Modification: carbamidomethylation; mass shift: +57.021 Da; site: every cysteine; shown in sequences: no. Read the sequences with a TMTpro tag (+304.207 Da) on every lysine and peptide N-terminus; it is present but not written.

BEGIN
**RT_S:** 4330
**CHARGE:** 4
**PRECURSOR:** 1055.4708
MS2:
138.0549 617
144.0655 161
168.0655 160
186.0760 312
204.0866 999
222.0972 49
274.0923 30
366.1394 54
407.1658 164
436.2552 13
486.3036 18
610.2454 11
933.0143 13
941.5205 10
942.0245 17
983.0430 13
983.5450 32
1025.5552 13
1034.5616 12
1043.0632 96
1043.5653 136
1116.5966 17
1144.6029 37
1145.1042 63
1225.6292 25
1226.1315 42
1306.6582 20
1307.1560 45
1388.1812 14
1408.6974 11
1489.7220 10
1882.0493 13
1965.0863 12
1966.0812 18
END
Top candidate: not identified

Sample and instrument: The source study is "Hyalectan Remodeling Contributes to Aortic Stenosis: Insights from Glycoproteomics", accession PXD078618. This sample is of Homo sapiens origin. Conditions of this sample: material: aortic valve leaflet; extract: guanidine HCl extract, glycopeptide enriched (HILIC-Z); multiplexed groups: control valve, noncalcified and calcified regions of diseased valve, pooled reference. Proteolysis was carried out with trypsin. Which instrument and fragmentation? Orbitrap Ascend and HCD.